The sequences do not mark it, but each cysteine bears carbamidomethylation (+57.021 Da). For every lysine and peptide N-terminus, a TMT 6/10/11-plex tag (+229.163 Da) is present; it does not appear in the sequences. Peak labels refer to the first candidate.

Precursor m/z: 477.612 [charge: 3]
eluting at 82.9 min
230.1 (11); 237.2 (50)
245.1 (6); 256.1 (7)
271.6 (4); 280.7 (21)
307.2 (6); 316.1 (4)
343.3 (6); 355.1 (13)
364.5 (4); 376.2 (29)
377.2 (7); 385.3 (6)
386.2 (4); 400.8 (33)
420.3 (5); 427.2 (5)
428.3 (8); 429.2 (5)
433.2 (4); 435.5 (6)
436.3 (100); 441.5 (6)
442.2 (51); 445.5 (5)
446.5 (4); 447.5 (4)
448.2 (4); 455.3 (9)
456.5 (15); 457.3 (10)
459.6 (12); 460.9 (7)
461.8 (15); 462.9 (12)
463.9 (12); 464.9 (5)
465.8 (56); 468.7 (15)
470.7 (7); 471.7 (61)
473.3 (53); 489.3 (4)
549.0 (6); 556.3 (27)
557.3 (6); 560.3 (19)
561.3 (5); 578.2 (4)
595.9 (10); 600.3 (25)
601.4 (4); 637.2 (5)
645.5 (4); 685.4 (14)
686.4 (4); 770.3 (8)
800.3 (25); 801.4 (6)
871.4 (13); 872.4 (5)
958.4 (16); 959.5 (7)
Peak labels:
ion	m/z
y1	376.2
y2	473.3
y2++	237.2
y3	560.3
y3++	280.7
b3	556.3
b4	685.4
b4++	343.3
b5	800.3
b5++	400.8
b6	871.4
b6++	436.3
b7	958.4
y2-H2O	455.3
b7-H2O++	470.7
p-H2O+++	471.7
y1 isotope	377.2
b3 isotope	557.3
y3 isotope	561.3
b4 isotope	686.4
b5 isotope	801.4
b6 isotope	872.4
b7 isotope	959.5
Plausible peptides:
* NLVEDASPK - 0.99
Modified residues: only the fixed ones
Molecular formula: C57[13C]8H109N13[15N]2O20
Calculated mass: 1429.8182 Da
Matched intensity: 57%
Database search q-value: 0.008
Protein: A-kinase anchor protein SPHKAP (Sphkap, Q6NSW3)
Position in protein: 768-776
Neutral mass: 1429.814 Da

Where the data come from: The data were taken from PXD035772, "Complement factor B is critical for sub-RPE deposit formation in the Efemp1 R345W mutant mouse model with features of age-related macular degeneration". Source organism: Mus musculus. Peptides were produced with trypsin as the protease. The instrument was Orbitrap Fusion Lumos, and the fragmentation method was CID. Expect fragment mass errors of up to 0.5 m/z.